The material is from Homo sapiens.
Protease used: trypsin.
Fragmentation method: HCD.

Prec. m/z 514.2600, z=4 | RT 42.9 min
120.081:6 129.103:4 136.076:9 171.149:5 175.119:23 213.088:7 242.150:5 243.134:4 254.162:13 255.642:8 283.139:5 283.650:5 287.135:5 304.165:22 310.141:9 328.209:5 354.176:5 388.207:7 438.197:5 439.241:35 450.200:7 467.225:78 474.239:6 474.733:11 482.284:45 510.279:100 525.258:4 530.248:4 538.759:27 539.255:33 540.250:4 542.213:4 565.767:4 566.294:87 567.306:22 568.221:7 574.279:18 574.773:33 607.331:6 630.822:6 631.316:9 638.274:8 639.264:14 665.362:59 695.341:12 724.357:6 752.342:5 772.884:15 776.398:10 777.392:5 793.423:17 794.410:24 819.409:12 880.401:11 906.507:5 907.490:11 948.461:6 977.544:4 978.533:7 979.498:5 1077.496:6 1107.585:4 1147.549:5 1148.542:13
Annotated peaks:
immonium Y: 136.076
y1: 175.119
int PD: 213.088
int LQ: 242.150
b2: 254.162
b5++: 255.642
int PGQ: 283.139
y4++: 283.650
y2-NH3: 287.135
y2: 304.165
int PPD: 310.141
int PGQA: 354.176
y6-H2O++: 388.207
b4: 439.241
y3-NH3: 450.200
y3: 467.225
b9++: 474.733
a5: 482.284
b5: 510.279
b10-H2O++: 530.248
b10++: 539.255
int PDQ[Deamidated]EA: 542.213
b11-H2O++: 565.767
y4: 566.294
int PPDQ[Deamidated]E: 568.221
b11++: 574.773
b6: 607.331
b12++: 631.316
int PPDQ[Deamidated]EA: 639.264
y5: 665.362
b13++: 695.341
y12++: 724.357
y13++: 772.884
y6-NH3: 776.398
y6: 793.423
b15++: 794.410
b8: 819.409
y7: 906.507
b9: 948.461
y8: 977.544
b10: 1077.496
b11: 1148.542
Peptide: RPGQAPPDQ[Deamidated]EALQVVYER
Match probability: 0.85
Mods: deamidation on Q9
Error: -5.8 ppm
Bonds covered: 14 of 17
Source protein: ADP-ribosylation factor-binding protein GGA2 (GGA2, Q9UJY4)
Organism: Homo sapiens
Measured neutral mass: 2053.011 Da
Order not shown by the fragments: R1-P2, G3-Q4, P7-D8